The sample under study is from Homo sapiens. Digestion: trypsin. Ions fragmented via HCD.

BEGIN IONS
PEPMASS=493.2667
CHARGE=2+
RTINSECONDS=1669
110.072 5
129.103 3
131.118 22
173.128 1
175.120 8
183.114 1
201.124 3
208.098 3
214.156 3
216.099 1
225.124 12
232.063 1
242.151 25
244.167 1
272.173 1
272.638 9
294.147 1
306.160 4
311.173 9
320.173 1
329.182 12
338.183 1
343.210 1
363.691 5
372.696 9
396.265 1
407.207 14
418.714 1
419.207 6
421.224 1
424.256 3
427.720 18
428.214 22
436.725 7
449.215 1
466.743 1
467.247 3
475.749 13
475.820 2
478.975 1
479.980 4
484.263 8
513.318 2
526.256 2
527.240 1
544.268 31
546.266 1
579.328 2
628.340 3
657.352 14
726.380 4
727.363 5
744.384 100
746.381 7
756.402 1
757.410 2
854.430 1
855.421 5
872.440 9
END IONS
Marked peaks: 744.384 is y6, 544.268 is y4, 242.151 is b2, 428.214 is y7-NH3²⁺, 427.720 is y7-H2O²⁺, 657.352 is y5, 407.207 is y3, 225.124 is b2-NH3, 329.182 is b3, 372.696 is y6²⁺, 311.173 is b3-H2O, 872.440 is y7, 272.638 is y4²⁺, 175.120 is y1, 484.263 is parent-H2O²⁺, 436.725 is y7²⁺, 363.691 is y6-H2O²⁺, 110.072 is immonium H, 855.421 is y7-NH3, 727.363 is y6-NH3, 306.160 is y2, 726.380 is y6-H2O, 424.256 is b4-H2O, 214.156 is a2, 201.124 is int. SI, 526.256 is y4-H2O, 579.328 is b5, 527.240 is y4-NH3, 338.183 is int. SIH, 173.128 is int. SI-CO, 216.099 is int. QS, 183.114 is int. SI-H2O, 320.173 is y5-H2O²⁺, 854.430 is y7-H2O
What it could be:
#1 LQSIHTMR, probability 99%
PTMs: none
Calculated monoisotopic mass: 984.5175 Da
From protein: Integrator complex subunit 4 (INTS4, Q96HW7)
Taxon: Homo sapiens